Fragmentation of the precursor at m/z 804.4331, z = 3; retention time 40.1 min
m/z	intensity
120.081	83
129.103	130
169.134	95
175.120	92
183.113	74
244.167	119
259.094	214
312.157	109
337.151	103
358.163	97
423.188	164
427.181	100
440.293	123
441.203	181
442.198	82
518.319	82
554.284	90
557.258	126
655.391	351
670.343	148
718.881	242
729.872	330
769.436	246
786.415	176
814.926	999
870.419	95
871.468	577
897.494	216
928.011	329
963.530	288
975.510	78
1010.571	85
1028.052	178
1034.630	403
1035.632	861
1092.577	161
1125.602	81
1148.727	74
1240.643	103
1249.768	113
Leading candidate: no confident match

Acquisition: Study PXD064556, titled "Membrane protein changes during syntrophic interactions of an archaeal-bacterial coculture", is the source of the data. The study covers Nitratidesulfovibrio vulgaris str. Hildenborough and Methanococcus maripaludis S2. Sample details: material: whole cells; medium: CCMA medium, anaerobic, 37 °C; time: stationary phase. Protease for the digest: trypsin. The fragmentation method was HCD, and the measurements were made on Orbitrap Exploris 480.